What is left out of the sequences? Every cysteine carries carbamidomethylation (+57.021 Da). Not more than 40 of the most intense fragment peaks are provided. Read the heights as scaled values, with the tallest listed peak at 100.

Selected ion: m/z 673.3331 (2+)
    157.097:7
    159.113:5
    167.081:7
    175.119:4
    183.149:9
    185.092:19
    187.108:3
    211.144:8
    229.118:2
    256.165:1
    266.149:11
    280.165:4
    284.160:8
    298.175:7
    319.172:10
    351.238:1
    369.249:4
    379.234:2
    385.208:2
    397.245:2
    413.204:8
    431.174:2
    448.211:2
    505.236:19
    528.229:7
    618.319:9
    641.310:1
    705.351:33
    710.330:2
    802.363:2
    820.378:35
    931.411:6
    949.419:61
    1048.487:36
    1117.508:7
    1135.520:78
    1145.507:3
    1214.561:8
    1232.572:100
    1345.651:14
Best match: IPSVEDSLGEGSR (secure)
Modifications: none
Neutral mass: 1344.652 Da
Order not fixed by the main ion series: G11-S12
Peaks accounted for: 157.097 (internal PS-CO), 159.113 (internal SV-CO), 167.081 (internal PS-H2O), 175.119 (y1), 183.149 (a2), 185.092 (internal PS), 187.108 (internal SV), 211.144 (b2), 229.118 (internal VE), 266.149 (internal PSV-H2O), 280.165 (b3-H2O), 284.160 (internal PSV), 298.175 (b3), 319.172 (y3), 369.249 (a4), 379.234 (b4-H2O), 397.245 (b4), 413.204 (internal PSVE), 431.174 (internal SVED), 448.211 (y4), 505.236 (y5), 528.229 (internal PSVED), 618.319 (y6), 641.310 (b6), 705.351 (y7), 710.330 (b7-H2O), 802.363 (y8-H2O), 820.378 (y8), 931.411 (y9-H2O), 949.419 (y9), 1048.487 (y10), 1117.508 (y11-H2O), 1135.520 (y11), 1214.561 (y12-H2O), 1232.572 (y12), 1345.651 (precursor)

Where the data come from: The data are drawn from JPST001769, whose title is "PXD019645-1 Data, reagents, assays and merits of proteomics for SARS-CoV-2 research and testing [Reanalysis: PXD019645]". Cell line proteomes, likely fractionated for deep coverage and in part stable isotope labelled; LC-MS/MS on Orbitrap Fusion Lumos; reprocessed with MaxQuant. Protease used: trypsin. The instrument was Orbitrap Fusion Lumos.